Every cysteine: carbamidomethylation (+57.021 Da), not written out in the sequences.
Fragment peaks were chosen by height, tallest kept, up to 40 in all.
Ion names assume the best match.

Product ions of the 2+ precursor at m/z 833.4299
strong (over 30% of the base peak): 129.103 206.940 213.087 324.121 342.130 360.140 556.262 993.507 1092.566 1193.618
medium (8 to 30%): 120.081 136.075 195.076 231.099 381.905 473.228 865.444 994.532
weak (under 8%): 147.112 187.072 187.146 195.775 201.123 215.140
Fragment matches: 120.081 [imm. F] | 129.103 [y1-H2O] | 147.112 [y1] | 201.123 [int. TV] | 213.087 [b2-H2O] | 215.140 [int. LT] | 231.099 [b2] | 342.130 [b3-H2O] | 360.140 [b3] | 473.228 [b4] | 556.262 [b5-H2O] | 865.444 [y7] | 993.507 [y8] | 1092.566 [y9] | 1193.618 [y10]
Candidates:
1) (+42.01)-STELTVQSERAFQK - 99%
Elemental formula: C71H116N20O26
Share of listed intensity explained: 76%
Backbone bonds with an ion: 7 of 13
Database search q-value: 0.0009
Source protein: Small ribosomal subunit protein uS17A (RPS11A, P0CX47)
Precursor neutral mass: 1664.845 Da
Stretches of unproven order: S1-T2, S8-Q13

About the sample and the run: Sample source (organism): Saccharomyces cerevisiae. Protease for the digest: trypsin. MS used: Q Exactive HF.